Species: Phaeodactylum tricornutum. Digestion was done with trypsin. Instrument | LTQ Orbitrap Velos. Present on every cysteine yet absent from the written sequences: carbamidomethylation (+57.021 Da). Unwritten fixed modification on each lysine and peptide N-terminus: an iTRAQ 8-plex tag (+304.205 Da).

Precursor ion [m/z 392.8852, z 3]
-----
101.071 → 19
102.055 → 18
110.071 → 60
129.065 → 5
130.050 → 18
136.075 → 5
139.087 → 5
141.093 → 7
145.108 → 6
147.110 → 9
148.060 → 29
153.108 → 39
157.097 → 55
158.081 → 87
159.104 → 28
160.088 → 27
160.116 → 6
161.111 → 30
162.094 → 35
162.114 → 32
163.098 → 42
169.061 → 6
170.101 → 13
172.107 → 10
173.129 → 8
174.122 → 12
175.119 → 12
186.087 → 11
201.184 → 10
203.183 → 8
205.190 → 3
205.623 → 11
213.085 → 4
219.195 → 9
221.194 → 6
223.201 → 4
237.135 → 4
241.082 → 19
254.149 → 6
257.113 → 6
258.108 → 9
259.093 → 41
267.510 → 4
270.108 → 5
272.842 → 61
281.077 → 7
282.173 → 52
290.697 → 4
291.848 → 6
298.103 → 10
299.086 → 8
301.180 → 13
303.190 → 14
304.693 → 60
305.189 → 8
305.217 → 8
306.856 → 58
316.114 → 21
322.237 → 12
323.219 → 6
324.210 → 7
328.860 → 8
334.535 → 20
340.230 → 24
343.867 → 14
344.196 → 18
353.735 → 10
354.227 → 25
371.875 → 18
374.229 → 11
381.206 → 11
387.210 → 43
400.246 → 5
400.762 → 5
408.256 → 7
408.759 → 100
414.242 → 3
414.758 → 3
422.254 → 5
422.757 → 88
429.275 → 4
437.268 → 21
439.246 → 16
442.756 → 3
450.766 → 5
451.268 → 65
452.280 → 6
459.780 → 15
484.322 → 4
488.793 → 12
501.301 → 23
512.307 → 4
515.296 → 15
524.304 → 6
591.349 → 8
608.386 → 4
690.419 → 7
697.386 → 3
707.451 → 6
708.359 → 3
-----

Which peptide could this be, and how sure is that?
FRVHGQE
Estimated confidence: near certain
Alternatives: none

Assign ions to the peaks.
148.060 y1 +E, 452.280 b1 +F, 608.386 b2 +R, 304.693 b2 2+, 707.451 b3 +V, 354.227 b3 2+, 422.757 b4 2+ +H, 451.268 b5 2+ +G, 515.296 b6 2+ +Q, 130.050 y1-H2O, 258.108 y2-H2O, 259.093 y2-NH3, 316.114 y3-NH3, 591.349 b2-NH3, 690.419 b3-NH3, 414.242 b4-NH3 2+, 442.756 b5-NH3 2+, 387.210 p-NH3 3+, 101.071 Imm-Q, 102.055 Imm-E, 110.071 Imm-H

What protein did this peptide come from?
SUN domain-containing protein (PHATR_46912, B5Y466), residues 687 to 693; it is shared, with other genes numbering 1.

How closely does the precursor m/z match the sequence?
Theoretical m/z 392.8857; mass error -1.4 ppm.

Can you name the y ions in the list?
y1.